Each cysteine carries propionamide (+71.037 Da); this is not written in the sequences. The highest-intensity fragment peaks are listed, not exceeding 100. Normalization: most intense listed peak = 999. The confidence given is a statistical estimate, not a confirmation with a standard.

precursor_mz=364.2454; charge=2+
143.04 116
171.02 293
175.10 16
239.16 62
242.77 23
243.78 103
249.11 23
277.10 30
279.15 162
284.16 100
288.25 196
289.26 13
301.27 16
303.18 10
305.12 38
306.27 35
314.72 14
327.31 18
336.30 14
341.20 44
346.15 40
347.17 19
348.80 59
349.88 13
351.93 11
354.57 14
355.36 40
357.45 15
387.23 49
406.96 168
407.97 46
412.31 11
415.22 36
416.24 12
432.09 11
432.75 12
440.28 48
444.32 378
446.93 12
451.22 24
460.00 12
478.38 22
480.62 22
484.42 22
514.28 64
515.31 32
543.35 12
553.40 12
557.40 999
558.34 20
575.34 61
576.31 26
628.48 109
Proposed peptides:
1) VALGVLR (near certain)
Chemical formula: C33H62N10O8
Calculated monoisotopic mass: 726.4752 Da
Precursor mass error: +1.4 ppm
Explained intensity: 68%
Bond coverage: 5 of 6
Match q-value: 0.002
Order taken from the database: L6-R7
Interpreted peaks: [(143.04, "a2"), (171.02, "b2"), (279.15, "y5++"), (284.16, "b3"), (288.25, "y2"), (341.20, "b4"), (355.36, "prec-H2O++"), (387.23, "y3"), (440.28, "b5"), (444.32, "y4"), (557.40, "y5"), (558.34, "y5 isotope"), (628.48, "y6")]

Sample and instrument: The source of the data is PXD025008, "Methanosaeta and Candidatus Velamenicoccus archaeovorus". Conditions of this sample: run type: fraction series; organism: Methanosaeta and Candidatus Velamenicoccus archaeovorus (enrichment culture); material: cells; medium: methanogenic medium with limonene as carbon source; extract: 10 000 S pellet (10kS cells); fraction: gel slice 10. Digestion of the proteins employed trypsin. Precursors were fragmented using CID; instrument: LTQ Orbitrap Velos. The fragment scans are low resolution (about ±0.5 m/z).